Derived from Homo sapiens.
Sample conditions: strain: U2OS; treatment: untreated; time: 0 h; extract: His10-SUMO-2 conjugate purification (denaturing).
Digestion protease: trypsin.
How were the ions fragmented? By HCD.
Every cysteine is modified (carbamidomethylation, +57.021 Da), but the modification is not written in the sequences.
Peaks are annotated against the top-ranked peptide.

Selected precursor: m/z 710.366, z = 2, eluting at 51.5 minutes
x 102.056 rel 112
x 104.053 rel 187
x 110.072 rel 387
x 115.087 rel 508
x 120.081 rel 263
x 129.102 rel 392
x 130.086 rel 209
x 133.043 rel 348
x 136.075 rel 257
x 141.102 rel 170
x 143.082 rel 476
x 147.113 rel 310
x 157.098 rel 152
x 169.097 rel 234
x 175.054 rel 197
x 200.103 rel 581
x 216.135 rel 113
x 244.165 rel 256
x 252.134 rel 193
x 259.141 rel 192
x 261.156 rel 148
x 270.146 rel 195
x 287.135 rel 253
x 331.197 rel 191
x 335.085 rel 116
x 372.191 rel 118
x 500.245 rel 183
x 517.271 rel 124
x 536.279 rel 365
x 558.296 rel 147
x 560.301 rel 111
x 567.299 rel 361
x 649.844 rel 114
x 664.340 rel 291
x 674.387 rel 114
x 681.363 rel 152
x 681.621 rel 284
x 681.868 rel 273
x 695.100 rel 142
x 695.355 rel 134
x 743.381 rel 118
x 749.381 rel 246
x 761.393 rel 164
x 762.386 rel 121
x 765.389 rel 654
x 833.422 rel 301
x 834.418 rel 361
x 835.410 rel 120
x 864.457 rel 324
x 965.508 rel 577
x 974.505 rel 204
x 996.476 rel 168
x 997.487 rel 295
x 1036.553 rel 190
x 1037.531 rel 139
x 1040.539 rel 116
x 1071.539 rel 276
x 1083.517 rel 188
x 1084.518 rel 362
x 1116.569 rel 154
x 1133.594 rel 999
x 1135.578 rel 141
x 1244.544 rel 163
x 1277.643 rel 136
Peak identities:
1133.594 → y10
765.389 → y6
200.103 → b2
965.508 → y8
115.087 → a1
143.082 → b1
129.102 → y1-H2O
567.299 → y10++
864.457 → y7
147.113 → y1
664.340 → y5
120.081 → F immonium
287.135 → b3
169.097 → internal PA
130.086 → y1-NH3
270.146 → internal PAT
252.134 → internal PAT-H2O
259.141 → a3
500.245 → y4-NH3
141.102 → internal PA-CO
1116.569 → y10-NH3
261.156 → y2
558.296 → y10-H2O++
1277.643 → y12
517.271 → y4
372.191 → y3-NH3
Candidates, best first:
1. [Carbamyl]-VGSPATVTFQQNK	99%
Formula: C61H98N18O21
Share of listed intensity explained: 52%
Bonds covered: 10 of 12
Protein's organism: Homo sapiens
Order taken from the database: P4-A5